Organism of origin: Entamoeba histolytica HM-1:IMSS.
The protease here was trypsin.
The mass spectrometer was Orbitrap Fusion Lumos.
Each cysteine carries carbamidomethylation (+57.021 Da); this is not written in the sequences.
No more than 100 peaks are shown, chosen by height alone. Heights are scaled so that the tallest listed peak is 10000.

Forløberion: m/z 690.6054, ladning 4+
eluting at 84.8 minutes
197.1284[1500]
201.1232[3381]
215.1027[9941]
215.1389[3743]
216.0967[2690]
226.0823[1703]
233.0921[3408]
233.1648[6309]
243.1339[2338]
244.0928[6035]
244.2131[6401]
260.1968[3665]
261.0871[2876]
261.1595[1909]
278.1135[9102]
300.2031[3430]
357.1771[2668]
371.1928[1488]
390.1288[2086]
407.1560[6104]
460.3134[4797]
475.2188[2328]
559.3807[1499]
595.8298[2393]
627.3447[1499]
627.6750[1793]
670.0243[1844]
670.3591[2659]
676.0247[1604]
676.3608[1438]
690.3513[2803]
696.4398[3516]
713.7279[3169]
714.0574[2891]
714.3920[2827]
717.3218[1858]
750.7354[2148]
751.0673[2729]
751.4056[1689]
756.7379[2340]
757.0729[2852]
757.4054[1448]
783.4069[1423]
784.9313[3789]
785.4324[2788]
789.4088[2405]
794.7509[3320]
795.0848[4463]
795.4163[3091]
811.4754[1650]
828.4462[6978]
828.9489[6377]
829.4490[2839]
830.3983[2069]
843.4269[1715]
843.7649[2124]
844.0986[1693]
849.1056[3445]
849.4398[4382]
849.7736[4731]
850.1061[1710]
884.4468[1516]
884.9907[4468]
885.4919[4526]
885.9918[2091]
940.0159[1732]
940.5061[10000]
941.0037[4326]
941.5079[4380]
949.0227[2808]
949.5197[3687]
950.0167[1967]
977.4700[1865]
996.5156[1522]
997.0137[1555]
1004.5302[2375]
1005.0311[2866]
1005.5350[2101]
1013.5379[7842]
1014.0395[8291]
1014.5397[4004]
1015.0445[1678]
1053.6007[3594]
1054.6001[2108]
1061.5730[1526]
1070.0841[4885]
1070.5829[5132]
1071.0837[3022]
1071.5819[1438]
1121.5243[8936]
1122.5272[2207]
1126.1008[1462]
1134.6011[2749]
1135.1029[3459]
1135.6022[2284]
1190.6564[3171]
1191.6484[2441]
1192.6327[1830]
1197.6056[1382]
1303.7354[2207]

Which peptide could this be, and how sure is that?
DVYNELEQLSHQLHIEDHVSLLK
Confidence in the match: 0.99

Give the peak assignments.
| m/z | ion |
|---|---|
| 201.1232 | internal-LS |
| 215.1027 | b2 |
| 215.1389 | internal-EL-CO |
| 216.0967 | internal-NE-CO |
| 226.0823 | internal-NE-H2O |
| 243.1339 | internal-EL |
| 244.0928 | internal-NE |
| 260.1968 | y2 |
| 278.1135 | internal-YN |
| 357.1771 | internal-NEL |
| 371.1928 | internal-LEQ |
| 407.1560 | internal-YNE |
| 460.3134 | y4 |
| 559.3807 | y5 |
| 595.8298 | y10 2+ |
| 676.0247 | y17 3+ |
| 676.3608 | y17 3+ isotope |
| 696.4398 | y6 |
| 713.7279 | y18 3+ |
| 714.0574 | y18 3+ isotope |
| 714.3920 | y18 3+ 2nd isotope |
| 756.7379 | y19 3+ |
| 757.0729 | y19 3+ isotope |
| 757.4054 | y19 3+ 2nd isotope |
| 784.9313 | y13 2+ |
| 785.4324 | y13 2+ isotope |
| 794.7509 | y20 3+ |
| 795.0848 | y20 3+ isotope |
| 795.4163 | y20 3+ 2nd isotope |
| 828.4462 | y14 2+ |
| 828.9489 | y14 2+ isotope |
| 829.4490 | y14 2+ 2nd isotope |
| 849.1056 | y21 3+ |
| 849.4398 | y21 3+ isotope |
| 849.7736 | y21 3+ 2nd isotope |
| 850.1061 | y21 3+ 3rd isotope |
| 884.9907 | y15 2+ |
| 885.4919 | y15 2+ isotope |
| 885.9918 | y15 2+ 2nd isotope |
| 940.0159 | y16-H2O 2+ |
| 940.5061 | y8 |
| 941.5079 | y8 isotope |
| 949.0227 | y16 2+ |
| 949.5197 | y16 2+ isotope |
| 950.0167 | y16 2+ 2nd isotope |
| 1004.5302 | y17-H2O 2+ |
| 1005.0311 | y17-H2O 2+ isotope |
| 1005.5350 | y17-H2O 2+ 2nd isotope |
| 1013.5379 | y17 2+ |
| 1014.0395 | y17 2+ isotope |
| 1014.5397 | y17 2+ 2nd isotope |
| 1015.0445 | y17 2+ 3rd isotope |
| 1053.6007 | y9 |
| 1054.6001 | y9 isotope |
| 1061.5730 | y18-NH3 2+ |
| 1070.0841 | y18 2+ |
| 1070.5829 | y18 2+ isotope |
| 1071.0837 | y18 2+ 2nd isotope |
| 1071.5819 | y18 2+ 3rd isotope |
| 1134.6011 | y19 2+ |
| 1135.1029 | y19 2+ isotope |
| 1135.6022 | y19 2+ 2nd isotope |
| 1190.6564 | y10 |
| 1303.7354 | y11 |

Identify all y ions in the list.
y2, y4, y5, y6, y8, y9, y10, y11, y13, y14, y15, y16, y17, y18, y19, y20 and y21.

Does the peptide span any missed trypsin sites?
No missed cleavages.